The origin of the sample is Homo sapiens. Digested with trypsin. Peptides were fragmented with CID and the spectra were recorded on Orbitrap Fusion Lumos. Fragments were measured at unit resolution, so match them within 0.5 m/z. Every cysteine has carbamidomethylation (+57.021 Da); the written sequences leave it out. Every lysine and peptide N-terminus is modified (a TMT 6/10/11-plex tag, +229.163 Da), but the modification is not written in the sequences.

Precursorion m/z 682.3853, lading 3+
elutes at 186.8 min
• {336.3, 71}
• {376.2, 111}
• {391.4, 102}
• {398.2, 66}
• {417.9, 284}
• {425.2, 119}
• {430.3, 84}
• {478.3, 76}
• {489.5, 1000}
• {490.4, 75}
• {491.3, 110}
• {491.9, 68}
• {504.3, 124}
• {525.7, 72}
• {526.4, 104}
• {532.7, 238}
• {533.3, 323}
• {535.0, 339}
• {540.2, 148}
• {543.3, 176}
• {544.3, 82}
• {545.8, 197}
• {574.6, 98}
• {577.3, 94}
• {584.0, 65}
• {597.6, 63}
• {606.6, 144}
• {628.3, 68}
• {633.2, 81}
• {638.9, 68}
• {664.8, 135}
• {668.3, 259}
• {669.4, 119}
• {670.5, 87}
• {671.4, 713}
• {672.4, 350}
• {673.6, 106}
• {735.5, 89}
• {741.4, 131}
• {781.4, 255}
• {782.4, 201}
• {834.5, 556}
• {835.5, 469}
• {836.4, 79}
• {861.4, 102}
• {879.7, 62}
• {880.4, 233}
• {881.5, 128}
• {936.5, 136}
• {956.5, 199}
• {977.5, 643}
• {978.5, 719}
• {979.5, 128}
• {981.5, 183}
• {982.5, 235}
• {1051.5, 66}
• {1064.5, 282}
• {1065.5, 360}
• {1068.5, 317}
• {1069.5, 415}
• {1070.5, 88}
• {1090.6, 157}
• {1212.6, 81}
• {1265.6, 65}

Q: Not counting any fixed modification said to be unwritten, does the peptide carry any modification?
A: No, none.

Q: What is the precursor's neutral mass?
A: 2044.134 Da, from (m/z − 1.00728) × 3.

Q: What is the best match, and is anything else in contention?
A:
1) SLIQYFSPVIQDHLR, probability 99%

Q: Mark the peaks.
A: {"336.3": "b4 2+", "391.4": "y6 2+", "417.9": "b5 2+", "425.2": "y3", "430.3": "b2", "489.5": "y8 2+", "525.7": "b7-H2O 2+", "532.7": "y9 2+", "535.0": "b7 2+", "540.2": "y4", "543.3": "b3", "544.3": "b3 isotope", "577.3": "y14 3+", "606.6": "y10 2+", "668.3": "y5", "669.4": "y5 isotope", "671.4": "b4", "672.4": "b4 isotope", "781.4": "y6", "834.5": "b5", "879.7": "b13 2+", "880.4": "y7", "881.5": "y7 isotope", "977.5": "y8", "981.5": "b6", "1051.5": "b7-NH3", "1064.5": "y9", "1068.5": "b7"}

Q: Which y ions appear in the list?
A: y3, y4, y5, y6, y7, y8, y9, y10 and y14.

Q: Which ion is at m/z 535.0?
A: The peak at m/z 535.0 comes from b7 2+, that is, the first 7 residues (SLIQYFS), charge 2+.